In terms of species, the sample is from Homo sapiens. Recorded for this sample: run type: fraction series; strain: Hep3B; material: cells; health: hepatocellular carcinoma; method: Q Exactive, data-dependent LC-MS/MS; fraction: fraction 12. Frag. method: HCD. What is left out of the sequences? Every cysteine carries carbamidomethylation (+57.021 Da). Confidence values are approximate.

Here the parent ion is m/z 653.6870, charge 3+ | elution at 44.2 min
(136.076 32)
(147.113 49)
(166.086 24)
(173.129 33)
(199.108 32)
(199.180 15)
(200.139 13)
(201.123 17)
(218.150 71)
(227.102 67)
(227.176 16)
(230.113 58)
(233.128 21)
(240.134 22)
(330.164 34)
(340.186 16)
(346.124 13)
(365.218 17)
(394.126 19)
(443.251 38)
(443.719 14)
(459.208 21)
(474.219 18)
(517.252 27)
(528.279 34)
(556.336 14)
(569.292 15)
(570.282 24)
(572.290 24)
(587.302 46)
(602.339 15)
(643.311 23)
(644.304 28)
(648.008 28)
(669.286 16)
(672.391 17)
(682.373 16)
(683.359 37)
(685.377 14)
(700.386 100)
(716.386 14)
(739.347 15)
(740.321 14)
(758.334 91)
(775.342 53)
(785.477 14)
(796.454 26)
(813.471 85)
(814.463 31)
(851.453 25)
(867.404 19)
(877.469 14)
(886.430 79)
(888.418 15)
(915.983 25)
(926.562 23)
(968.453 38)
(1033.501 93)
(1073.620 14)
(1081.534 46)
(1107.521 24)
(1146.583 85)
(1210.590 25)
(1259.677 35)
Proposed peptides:
1. KETDLLILFKDDYFAK (0.99)
Modified residues: none | Formula: C93H143N19O27 | Precursor error: -0.5 ppm | Share of listed intensity explained: 69% | Protein match: Lupus La protein (SSB, P05455) | Organism: Homo sapiens | Measured neutral mass: 1958.039 Da | Stretches of unproven order: T3-D4
Fragment annotation: 147.113 y1, 218.150 y2, 365.218 y3, 528.279 y4, 643.311 y5, 758.334 y6, 886.430 y7, 443.719 y7++, 1033.501 y8, 517.252 y8++, 1146.583 y9, 1259.677 y10, 851.453 y14++, 915.983 y15++, 474.219 b4, 587.302 b5, 700.386 b6, 813.471 b7, 926.562 b8, 1073.620 b9, 716.386 b12++, 200.139 y2-H2O, 201.123 y2-NH3, 740.321 y6-H2O, 240.134 b2-H2O, 569.292 b5-H2O, 570.282 b5-NH3, 682.373 b6-H2O, 683.359 b6-NH3, 796.454 b7-NH3, 672.391 a6, 785.477 a7, 648.008 parent-NH3+++, 199.180 int LL-CO, 227.176 int LL, 330.164 int TDL, 346.124 int ETD, 394.126 int DDY, 443.251 int TDLL, 459.208 int ETDL, 136.076 imm(Y)